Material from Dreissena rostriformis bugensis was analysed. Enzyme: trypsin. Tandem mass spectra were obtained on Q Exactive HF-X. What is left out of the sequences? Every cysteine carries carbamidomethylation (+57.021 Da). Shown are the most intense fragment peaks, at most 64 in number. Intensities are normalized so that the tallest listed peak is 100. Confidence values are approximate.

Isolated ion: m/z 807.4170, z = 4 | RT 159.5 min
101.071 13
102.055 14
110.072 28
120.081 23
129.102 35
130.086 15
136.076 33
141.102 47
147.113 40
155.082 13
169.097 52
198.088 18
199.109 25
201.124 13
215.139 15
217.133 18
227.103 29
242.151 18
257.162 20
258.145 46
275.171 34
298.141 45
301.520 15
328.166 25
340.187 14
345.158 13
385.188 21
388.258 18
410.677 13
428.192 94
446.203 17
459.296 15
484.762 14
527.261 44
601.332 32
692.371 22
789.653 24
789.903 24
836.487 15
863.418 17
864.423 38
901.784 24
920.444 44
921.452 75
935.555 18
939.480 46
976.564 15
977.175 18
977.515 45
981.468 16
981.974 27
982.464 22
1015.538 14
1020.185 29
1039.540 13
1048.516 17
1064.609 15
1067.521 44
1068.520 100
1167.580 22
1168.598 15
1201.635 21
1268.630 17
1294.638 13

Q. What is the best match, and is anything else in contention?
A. APELLFRPDLIGDECEGIHEVLTYAIQK
Confidence: 0.99

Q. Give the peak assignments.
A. Q immonium (101.07), E immonium (102.06), H immonium (110.07), F immonium (120.08), y(1)-H2O (129.10), y(1)-NH3 (130.09), Y immonium (136.08), a(2) (141.10), y(1) (147.11), b(2) (169.10), y(2)-H2O (257.16), y(2)-NH3 (258.15), y(2) (275.17), b(3) (298.14), int PEL (340.19), y(3) (388.26), y(4) (459.30), y(10) 2+ (601.33), y(27) 4+ (789.65), y(27) 4+ iso1 (789.90), y(7) (836.49), y(23) 3+ (901.78), y(8) (935.56), y(24) 3+ (939.48), y(25) 3+ (977.18), y(25) 3+ iso1 (977.52), y(17) 2+ (981.47), y(17) 2+ iso1 (981.97), y(26) 3+ (1020.19), b(9) (1039.54), y(9) (1064.61), b(23)-NH3 2+ (1294.64)